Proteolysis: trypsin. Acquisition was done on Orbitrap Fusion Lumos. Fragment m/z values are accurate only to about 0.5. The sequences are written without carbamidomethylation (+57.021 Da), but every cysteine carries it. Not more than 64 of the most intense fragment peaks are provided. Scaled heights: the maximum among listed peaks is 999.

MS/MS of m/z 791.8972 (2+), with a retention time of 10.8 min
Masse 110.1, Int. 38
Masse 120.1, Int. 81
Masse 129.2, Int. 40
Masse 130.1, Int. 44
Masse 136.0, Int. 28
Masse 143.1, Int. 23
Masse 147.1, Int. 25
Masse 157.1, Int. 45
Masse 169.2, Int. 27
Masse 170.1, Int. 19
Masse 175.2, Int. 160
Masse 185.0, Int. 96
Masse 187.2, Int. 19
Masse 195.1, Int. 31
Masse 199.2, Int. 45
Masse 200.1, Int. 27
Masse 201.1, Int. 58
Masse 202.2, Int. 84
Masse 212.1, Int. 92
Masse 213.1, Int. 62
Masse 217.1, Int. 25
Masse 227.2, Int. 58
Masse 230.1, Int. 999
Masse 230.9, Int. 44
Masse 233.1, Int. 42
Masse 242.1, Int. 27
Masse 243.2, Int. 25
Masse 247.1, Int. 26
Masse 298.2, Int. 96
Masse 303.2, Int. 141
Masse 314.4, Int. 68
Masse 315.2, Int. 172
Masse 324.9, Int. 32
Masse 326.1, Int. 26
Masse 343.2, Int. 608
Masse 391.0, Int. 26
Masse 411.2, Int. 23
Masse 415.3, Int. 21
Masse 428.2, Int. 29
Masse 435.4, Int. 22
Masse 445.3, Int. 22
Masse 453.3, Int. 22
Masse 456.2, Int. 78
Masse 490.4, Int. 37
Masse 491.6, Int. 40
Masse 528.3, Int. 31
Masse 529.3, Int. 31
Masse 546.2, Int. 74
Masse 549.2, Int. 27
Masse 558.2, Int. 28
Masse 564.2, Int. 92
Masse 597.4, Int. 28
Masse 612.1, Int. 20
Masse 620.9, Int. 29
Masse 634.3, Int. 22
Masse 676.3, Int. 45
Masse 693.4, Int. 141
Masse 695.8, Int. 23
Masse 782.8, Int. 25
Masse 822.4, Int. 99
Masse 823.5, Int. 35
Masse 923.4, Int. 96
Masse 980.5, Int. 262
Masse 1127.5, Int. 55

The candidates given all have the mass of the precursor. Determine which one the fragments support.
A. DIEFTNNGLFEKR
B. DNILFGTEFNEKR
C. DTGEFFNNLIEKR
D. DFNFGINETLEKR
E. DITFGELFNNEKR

B
b and y ions that find a matching peak: 2 for A, 15 for B, 3 for C, 3 for D and 4 for E.

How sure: 0.99
Peak labels:
b2	230.1
b3	343.2
y8	980.5
a3	315.2
y1	175.2
y5	693.4
y2	303.2
y6	822.4
y7	923.4
y9^2	564.2
b2-H2O	212.1
a2	202.2
immonium F	120.1
b4	456.2
y4	546.2
y9	1127.5
y5-NH3	676.3
y1-H2O	157.1
y6 M+1	823.5
y4-NH3	529.3
y4-H2O	528.3
y10^2	620.9
a4	428.2
b3-NH3	326.1
y3-NH3	415.3